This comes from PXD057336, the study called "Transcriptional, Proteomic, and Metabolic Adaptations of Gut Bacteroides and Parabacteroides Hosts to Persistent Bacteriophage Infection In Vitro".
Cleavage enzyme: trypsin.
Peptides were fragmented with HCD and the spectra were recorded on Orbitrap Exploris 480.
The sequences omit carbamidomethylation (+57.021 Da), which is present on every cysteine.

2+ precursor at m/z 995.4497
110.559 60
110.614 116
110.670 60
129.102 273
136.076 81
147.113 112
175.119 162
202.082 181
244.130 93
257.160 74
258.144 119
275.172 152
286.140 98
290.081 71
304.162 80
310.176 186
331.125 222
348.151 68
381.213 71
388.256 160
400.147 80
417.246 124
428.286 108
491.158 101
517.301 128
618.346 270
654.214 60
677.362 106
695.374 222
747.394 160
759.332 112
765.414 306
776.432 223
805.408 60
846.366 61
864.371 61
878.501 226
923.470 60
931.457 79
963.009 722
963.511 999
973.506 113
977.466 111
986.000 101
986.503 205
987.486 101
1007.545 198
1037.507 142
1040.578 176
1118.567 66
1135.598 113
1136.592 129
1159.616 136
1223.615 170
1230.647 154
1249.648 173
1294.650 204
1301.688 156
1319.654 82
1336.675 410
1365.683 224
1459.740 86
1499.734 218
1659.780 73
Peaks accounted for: y(1)-H2O at 129.102 | Imm-Y at 136.076 | y(1) at 147.113 | b(2) at 202.082 | y(2)-H2O at 257.160 | y(2)-NH3 at 258.144 | y(2) at 275.172 | b(3) at 331.125 | y(3) at 388.256 | b(4) at 491.158 | y(4) at 517.301 | y(5) at 618.346 | b(5) at 654.214 | y(6)-H2O at 747.394 | y(6) at 765.414 | y(7) at 878.501 | y(8) at 1007.545 | y(9)-NH3 at 1118.567 | y(9) at 1135.598 | y(9) M+1 at 1136.592 | y(10) at 1249.648 | y(11)-NH3 at 1319.654 | y(11) at 1336.675 | y(12) at 1499.734 | y(13) at 1659.780
Peptide call: SNECYSNQELFTEIQK
Reliability: 99%
Also possible: nothing close
Elemental formula: C84H128N22O32S; Precursor error: +3.2 ppm; Intensity explained: 40%; Residues the ladder does not order: S1-N2